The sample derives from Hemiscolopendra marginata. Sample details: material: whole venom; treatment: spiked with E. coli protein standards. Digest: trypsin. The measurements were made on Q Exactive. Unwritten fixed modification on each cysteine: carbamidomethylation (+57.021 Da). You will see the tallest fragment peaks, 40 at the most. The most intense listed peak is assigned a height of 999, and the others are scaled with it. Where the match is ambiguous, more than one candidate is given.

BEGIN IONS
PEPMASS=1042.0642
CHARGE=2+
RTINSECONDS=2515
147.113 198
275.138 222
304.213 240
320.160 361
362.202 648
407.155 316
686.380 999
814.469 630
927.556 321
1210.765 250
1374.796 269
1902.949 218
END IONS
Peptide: GVYAGDFYGLLIKGPAVSGAK
Confidence: 90%
Other contenders: none in contention
Modifications: none
Theoretical neutral mass: 2082.1150 Da
Mass error: -0.5 ppm
Matched intensity: 74%
Bonds covered: 6 of 20
From protein: Scol-DUF3472 (A0A646QFL5)
Neutral mass: 2082.114 Da
Ions assigned:
| m/z | ion |
|---|---|
| 147.113 | y1 +K |
| 362.202 | y4 +SGA |
| 686.380 | y8 |
| 814.469 | y9 +K |
| 927.556 | y10 +I |
| 320.160 | b3 +GVY |
| 407.155 | int YAGD |